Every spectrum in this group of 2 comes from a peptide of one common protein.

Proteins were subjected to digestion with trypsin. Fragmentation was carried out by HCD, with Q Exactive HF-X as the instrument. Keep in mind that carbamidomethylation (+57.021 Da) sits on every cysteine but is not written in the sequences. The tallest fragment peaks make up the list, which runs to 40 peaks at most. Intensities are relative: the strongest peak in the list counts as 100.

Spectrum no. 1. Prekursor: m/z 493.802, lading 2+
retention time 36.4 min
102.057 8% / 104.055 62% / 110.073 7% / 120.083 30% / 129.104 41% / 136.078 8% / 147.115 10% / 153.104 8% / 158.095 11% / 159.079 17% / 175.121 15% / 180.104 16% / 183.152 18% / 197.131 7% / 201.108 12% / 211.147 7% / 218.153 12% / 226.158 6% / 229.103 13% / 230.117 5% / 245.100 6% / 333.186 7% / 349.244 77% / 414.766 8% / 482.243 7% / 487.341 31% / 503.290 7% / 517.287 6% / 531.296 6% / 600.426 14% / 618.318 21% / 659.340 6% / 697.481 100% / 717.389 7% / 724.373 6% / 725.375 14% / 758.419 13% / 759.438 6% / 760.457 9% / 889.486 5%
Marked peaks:
- imm(M), 104.06
- y1-NH3, 158.10
- b2, 159.08
- y1, 175.12
- internal PI-CO, 183.15
- internal MP-CO, 201.11
- internal PI, 211.15
- internal MP, 229.10
- y6^2, 349.24
- y7^2, 414.77
- y4, 487.34
- y5, 600.43
- y6, 697.48
Putative peptide: TGMPIALKR 99%

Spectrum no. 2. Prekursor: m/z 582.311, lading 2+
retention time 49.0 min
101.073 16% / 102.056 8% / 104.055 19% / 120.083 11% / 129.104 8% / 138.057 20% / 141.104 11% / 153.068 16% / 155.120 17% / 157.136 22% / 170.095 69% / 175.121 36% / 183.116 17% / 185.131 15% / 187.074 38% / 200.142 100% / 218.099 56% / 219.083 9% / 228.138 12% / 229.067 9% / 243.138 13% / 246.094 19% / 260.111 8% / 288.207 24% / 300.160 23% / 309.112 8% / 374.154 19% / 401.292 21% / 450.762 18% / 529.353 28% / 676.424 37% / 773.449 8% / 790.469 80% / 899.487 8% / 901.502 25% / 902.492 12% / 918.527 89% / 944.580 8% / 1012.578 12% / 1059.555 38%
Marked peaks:
- imm(Q), 101.07
- imm(M), 104.06
- imm(F), 120.08
- y1, 175.12
- a2, 218.10
- b2-NH3, 229.07
- b2, 246.09
- internal MQ, 260.11
- y2, 288.21
- b3, 374.15
- y3, 401.29
- y4, 529.35
- y5, 676.42
- y6, 790.47
- y7-NH3, 901.50
- y7, 918.53
Putative peptide: NMQNFQLLR 99%

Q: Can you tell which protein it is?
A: 3-deoxy-7-phosphoheptulonate synthase (aroF, A0AAW8R6B0, Carnobacterium divergens).

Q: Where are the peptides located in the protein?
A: NMQNFQLLR (187-195), TGMPIALKR (200-208).

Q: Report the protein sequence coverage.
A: 5% coverage, from 18 of 338 residues.